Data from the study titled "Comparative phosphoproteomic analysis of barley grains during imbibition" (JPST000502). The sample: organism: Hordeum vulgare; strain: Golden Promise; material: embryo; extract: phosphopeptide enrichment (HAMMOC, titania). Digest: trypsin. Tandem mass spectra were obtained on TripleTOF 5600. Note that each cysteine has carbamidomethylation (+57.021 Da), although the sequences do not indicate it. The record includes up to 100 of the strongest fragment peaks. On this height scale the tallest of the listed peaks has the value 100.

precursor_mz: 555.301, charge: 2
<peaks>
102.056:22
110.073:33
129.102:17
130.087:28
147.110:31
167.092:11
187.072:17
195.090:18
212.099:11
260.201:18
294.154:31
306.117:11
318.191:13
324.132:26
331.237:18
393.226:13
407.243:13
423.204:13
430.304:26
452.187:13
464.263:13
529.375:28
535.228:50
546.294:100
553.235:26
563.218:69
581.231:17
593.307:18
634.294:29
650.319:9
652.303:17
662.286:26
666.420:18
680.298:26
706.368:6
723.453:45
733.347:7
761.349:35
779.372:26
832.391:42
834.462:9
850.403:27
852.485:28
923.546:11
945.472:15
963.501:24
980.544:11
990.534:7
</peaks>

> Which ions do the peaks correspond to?
m/z 102.056: a_1
m/z 110.073: Imm-H
m/z 129.102: y_1-H2O
m/z 130.087: y_1-NH3
m/z 147.110: y_1
m/z 167.092: internal-GH-CO
m/z 187.072: b_2
m/z 195.090: internal-GH
m/z 260.201: y_2
m/z 294.154: internal-GHV
m/z 324.132: internal-EGH
m/z 331.237: y_3
m/z 393.226: internal-GHVV
m/z 407.243: internal-HVVA
m/z 430.304: y_4
m/z 529.375: y_5
m/z 546.294: parent-H2O++
m/z 553.235: a_6
m/z 563.218: b_6-H2O
m/z 581.231: b_6
m/z 652.303: a_7
m/z 662.286: b_7-H2O
m/z 666.420: y_6
m/z 680.298: b_7
m/z 723.453: y_7
m/z 761.349: b_8-H2O
m/z 779.372: b_8
m/z 832.391: b_9-H2O
m/z 850.403: b_9
m/z 852.485: y_8
m/z 923.546: y_9
m/z 945.472: b_10-H2O
m/z 963.501: b_10
m/z 980.544: y_10

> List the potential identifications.
  EGAEGHVVALK | near certain, 99%

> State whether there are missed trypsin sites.
No site was missed.

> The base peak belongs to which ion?
The signal at m/z 546.294 is annotated parent-H2O++: the whole peptide after loss of water.

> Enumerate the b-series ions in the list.
b2, b6, b7, b8, b9 and b10.

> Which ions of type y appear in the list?
y1, y2, y3, y4, y5, y6, y7, y8, y9 and y10.